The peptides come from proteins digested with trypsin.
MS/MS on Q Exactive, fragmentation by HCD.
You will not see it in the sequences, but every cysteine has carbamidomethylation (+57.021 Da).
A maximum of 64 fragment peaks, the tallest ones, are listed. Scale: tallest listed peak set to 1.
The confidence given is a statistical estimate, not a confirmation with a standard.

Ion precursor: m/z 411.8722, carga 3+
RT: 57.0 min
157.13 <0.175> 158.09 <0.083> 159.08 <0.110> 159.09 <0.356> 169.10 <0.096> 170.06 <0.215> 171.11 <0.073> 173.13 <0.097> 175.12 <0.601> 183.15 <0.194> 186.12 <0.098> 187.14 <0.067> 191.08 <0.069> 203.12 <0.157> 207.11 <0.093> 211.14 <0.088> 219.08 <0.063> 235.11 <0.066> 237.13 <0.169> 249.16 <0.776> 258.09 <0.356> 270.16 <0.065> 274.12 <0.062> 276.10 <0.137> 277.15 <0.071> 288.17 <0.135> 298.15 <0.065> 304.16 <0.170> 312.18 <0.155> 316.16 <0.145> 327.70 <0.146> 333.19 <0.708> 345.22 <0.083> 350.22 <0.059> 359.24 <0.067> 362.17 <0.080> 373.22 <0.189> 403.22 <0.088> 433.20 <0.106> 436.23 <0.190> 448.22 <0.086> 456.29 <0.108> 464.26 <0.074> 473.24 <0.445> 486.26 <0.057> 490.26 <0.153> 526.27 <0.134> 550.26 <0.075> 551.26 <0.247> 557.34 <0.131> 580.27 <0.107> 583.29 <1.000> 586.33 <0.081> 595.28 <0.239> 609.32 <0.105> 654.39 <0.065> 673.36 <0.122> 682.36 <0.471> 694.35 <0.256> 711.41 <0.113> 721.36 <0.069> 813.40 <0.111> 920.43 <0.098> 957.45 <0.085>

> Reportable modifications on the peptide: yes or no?
No, none to report.

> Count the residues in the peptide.
Residues: 11.

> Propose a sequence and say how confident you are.
YIGSMVGDVHR
Est. probability: 0.99

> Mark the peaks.
158.09 (y1-NH3) | 175.12 (y1) | 249.16 (a2) | 258.09 (GSM-H2O internal) | 276.10 (GSM internal) | 277.15 (b2) | 312.18 (y2) | 316.16 (b3-H2O) | 526.27 (y4) | 583.29 (y5) | 682.36 (y6) | 813.40 (y7) | 957.45 (y9)